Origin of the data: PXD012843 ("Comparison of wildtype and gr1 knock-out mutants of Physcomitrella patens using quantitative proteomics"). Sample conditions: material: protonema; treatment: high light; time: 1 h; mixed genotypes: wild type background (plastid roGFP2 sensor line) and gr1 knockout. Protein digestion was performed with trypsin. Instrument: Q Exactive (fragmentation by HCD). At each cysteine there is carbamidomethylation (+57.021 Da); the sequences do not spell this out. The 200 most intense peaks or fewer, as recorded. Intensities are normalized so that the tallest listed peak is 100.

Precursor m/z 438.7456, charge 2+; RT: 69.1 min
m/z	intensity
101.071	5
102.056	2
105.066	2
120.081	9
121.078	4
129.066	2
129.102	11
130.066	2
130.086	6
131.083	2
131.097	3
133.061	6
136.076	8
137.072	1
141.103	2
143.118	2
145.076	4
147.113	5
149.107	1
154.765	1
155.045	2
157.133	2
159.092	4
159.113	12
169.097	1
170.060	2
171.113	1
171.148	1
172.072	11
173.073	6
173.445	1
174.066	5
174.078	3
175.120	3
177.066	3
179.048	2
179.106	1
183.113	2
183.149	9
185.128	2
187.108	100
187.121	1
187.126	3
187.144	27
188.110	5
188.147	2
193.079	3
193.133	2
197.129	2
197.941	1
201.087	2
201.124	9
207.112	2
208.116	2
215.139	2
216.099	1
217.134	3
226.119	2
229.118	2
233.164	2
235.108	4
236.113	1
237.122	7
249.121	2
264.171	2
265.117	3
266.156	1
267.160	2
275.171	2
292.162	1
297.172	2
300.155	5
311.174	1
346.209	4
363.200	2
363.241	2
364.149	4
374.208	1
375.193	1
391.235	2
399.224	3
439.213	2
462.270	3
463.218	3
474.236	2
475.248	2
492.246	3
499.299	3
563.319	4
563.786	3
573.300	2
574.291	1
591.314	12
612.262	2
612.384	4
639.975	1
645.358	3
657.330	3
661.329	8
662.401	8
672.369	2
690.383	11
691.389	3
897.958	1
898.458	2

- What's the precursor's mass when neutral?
  875.477 Da, obtained as 2 × (m/z − 1.00728).

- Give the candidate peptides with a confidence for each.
  * KYAEVVPA (95%)

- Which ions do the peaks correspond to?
  102.056 is immonium E, 136.076 is immonium Y, 169.097 is y2-H2O, 187.108 is y2, 264.171 is a2, 292.162 is b2, 300.155 is int. AEV, 363.200 is b3, 364.149 is int. YAE, 399.224 is int. AEVV, 463.218 is int. YAEV, 474.236 is b4-H2O, 492.246 is b4, 563.319 is a5, 573.300 is b5-H2O, 574.291 is b5-NH3, 591.314 is b5, 672.369 is b6-H2O, 690.383 is b6, 691.389 is b6 13C

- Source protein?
  5-methyltetrahydropteroyltriglutamate--homocysteine S-methyltransferase (LOC112277871, A9U0A5), residues 738 to 745.

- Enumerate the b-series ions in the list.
  b2, b3, b4, b5 and b6.

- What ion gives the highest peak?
  The ion observed at m/z 187.108 is y2. It represents the last 2 residues (PA), charge 1+.

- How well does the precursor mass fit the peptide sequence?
  m/z (calc) = 438.7449; error = +1.6 ppm.